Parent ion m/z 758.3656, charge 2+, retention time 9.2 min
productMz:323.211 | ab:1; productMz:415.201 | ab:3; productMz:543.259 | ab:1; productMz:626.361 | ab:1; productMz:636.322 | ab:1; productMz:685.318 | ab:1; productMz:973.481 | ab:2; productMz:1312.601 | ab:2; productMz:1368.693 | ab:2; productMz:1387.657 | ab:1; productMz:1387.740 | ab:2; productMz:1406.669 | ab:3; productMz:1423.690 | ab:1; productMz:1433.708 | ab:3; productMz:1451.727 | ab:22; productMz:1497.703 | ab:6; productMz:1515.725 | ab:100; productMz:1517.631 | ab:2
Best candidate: M(ox)PAVQEM(ox)AHTLAGK
Probability: 0.90
Modifications: oxidation on M1 and oxidation on M7
Chemical formula: C63H106N18O21S2
Precursor error: -3.6 ppm
Cleavages seen: 7 of 13
Species: Akkermansia muciniphila
Neutral mass: 1514.717 Da
Stretches of unproven order: A3-V4, E6-A8, H9-A12
Interpreted peaks:
626.361 → y6
973.481 → y9
636.322 → y12 2+
1368.693 → y13
415.201 → b4
543.259 → b5
1312.601 → b12
685.318 → b13 2+
1515.725 → precursor

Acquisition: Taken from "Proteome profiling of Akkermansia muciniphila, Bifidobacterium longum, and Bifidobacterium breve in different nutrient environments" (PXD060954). This one is from Akkermansia muciniphila ATCC BAA-835. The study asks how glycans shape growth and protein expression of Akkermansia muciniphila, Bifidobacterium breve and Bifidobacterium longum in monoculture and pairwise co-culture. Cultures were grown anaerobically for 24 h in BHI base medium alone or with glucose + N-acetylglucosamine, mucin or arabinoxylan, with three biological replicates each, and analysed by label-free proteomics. The peptides come from proteins digested with trypsin. Acquired on timsTOF Pro.